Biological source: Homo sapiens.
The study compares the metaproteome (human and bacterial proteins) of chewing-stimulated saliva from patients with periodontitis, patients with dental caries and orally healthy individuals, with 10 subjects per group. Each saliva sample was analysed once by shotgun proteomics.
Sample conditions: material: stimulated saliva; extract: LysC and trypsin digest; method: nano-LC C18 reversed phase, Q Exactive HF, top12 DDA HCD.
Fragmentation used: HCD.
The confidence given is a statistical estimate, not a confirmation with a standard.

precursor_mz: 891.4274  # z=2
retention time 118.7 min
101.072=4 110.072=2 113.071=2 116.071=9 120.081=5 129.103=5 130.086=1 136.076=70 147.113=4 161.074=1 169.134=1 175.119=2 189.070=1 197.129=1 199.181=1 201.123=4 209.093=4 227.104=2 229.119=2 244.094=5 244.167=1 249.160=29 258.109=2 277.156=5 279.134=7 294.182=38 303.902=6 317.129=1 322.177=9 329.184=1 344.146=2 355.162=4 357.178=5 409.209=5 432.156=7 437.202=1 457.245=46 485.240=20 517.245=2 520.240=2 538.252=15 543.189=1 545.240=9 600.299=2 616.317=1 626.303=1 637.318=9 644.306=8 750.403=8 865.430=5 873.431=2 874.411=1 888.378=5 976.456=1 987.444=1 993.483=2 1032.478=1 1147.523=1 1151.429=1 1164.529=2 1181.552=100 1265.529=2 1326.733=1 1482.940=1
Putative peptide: DSELRGMQDLVEDFK
Confidence: almost certain, 99%
Alternative assignments: -
Modifications: none
Chemical formula: C75H120N20O28S
Calculated monoisotopic mass: 1780.8302 Da
Cleavages seen: 9 of 14
From protein: Keratin, type II cytoskeletal 6A (KRT6A, P02538)
Protein positions: 236-250
Precursor neutral mass: 1780.840 Da
Residues whose order the peaks leave open: D1-R5, G6-M7
Ion assignments:
- 147.11: y1
- 294.18: y2
- 409.21: y3
- 538.25: y4
- 637.32: y5
- 750.40: y6
- 865.43: y7
- 993.48: y8
- 1181.55: y10
- 129.10: y1-18
- 130.09: y1-17
- 277.16: y2-17
- 520.24: y4-18
- 976.46: y8-17
- 1164.53: y10-17
- 161.07: internal GM-28
- 189.07: internal GM
- 201.12: internal DL-28
- 229.12: internal DL
- 244.09: internal QD
- 317.13: internal GMQ
- 344.15: internal VED
- 357.18: internal QDL
- 432.16: internal GMQD
- 101.07: imm(Q)
- 120.08: imm(F)